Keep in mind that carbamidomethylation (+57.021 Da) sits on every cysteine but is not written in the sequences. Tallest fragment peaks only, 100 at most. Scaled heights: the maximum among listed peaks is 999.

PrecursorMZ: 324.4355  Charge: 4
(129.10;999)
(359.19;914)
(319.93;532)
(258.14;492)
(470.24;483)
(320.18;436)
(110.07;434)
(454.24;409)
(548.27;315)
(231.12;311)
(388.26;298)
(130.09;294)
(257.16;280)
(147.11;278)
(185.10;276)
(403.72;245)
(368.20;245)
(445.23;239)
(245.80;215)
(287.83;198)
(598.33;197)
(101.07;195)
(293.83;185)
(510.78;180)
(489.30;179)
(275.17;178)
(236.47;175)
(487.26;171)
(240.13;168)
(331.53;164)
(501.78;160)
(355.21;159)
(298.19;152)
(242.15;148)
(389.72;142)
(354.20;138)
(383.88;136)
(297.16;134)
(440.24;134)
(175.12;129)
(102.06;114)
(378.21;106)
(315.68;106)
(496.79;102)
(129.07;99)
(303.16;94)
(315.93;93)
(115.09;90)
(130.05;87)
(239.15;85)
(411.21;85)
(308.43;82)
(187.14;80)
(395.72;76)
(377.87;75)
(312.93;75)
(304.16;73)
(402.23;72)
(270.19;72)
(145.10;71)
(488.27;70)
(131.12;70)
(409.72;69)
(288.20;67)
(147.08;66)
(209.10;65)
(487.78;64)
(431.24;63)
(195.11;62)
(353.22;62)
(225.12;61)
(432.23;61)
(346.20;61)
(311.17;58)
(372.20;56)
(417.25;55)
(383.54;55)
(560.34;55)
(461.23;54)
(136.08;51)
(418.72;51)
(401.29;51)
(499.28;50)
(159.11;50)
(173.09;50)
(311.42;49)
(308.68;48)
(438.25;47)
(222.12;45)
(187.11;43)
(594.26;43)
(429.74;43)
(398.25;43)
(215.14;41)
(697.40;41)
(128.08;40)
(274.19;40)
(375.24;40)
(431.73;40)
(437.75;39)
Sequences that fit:
* (fo)-RLGDKHATLQK [80%]
* other [20%]
Observed mass: 1293.713 Da
Fragment annotation:
* 101.07 = immonium Q
* 110.07 = immonium H
* 129.10 = y1-H2O
* 130.09 = y1-NH3
* 145.10 = AT-CO internal
* 147.11 = y1
* 173.09 = AT internal
* 185.10 = b1
* 187.14 = TL-CO internal
* 209.10 = HA internal
* 215.14 = TL internal
* 242.15 = LQ internal
* 245.80 = b6^3
* 257.16 = y2-H2O
* 258.14 = y2-NH3
* 270.19 = a2
* 275.17 = y2
* 298.19 = b2
* 303.16 = b8^3
* 319.93 = prec-H2O^4
* 320.18 = prec-H2O^4 13C
* 355.21 = b3
* 359.19 = b6-H2O^2
* 368.20 = b6^2
* 383.54 = b10^3
* 388.26 = y3
* 403.72 = b7^2
* 438.25 = KHAT internal
* 445.23 = b8-H2O^2
* 454.24 = b8^2
* 470.24 = b4
* 489.30 = y4
* 499.28 = y9^2
* 501.78 = b9-H2O^2
* 510.78 = b9^2
* 560.34 = y5
* 598.33 = b5
* 697.40 = y6

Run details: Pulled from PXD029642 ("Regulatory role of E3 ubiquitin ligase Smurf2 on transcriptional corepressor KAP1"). Material from Homo sapiens was analysed. The study asks how the E3 ubiquitin ligase SMURF2 binds, ubiquitinates and regulates the transcriptional corepressor KAP1. FLAG-KAP1 was co-expressed in HEK293T cells with wild-type SMURF2, catalytically inactive SMURF2 (CG) or an empty MYC vector. FLAG-KAP1 complexes were immunoprecipitated and analysed by mass spectrometry to define the KAP1 interactome and its ubiquitination. Sample details: strain: HEK293T; material: cells; genotype: FLAG-KAP1 overexpression. Digestion of the proteins employed trypsin. The peptide ions were fragmented by HCD; the mass spectrometer was Q Exactive.